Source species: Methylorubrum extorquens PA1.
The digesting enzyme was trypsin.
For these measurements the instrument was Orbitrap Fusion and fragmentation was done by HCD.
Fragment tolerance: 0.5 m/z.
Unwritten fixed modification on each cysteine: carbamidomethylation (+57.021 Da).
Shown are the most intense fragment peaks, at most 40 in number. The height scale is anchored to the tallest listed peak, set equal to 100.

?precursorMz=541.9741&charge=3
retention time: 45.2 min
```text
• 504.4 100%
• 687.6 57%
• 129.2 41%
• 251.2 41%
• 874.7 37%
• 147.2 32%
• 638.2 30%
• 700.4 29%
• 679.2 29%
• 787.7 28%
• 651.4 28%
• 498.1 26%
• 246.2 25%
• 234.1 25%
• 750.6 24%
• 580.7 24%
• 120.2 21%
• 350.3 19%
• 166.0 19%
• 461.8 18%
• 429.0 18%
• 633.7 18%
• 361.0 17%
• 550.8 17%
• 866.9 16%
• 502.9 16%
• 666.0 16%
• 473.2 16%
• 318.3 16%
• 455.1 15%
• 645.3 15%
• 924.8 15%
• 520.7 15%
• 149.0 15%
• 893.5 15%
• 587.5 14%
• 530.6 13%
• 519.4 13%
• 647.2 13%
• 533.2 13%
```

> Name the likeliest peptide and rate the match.
IHVDVDASSINKVVK, 0.99

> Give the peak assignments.
147.2 y1 | 246.2 y2 | 587.5 y5 | 700.4 y6 | 787.7 y7 | 874.7 y8 | 580.7 y11^2 | 638.2 y12^2 | 687.6 y13^2 | 504.4 y14^3 | 251.2 b2 | 350.3 b3 | 750.6 b7 | 519.4 b10^2 | 129.2 y1-H2O | 429.0 y8-H2O^2 | 651.4 a6 | 473.2 y4 or y9^2

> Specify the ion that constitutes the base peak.
The signal at m/z 504.4 is annotated y14^3: the last 14 residues (HVDVDASSINKVVK), charge 3+.

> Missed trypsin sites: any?
1 (after K12).

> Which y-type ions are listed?
y1, y2, y5, y6, y7, y8, y11, y12, y13 and y14.

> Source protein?
Acetolactate synthase (ilvI, A0A2N9AI85), residues 307 to 321 (other genes whose proteins hold it: 2).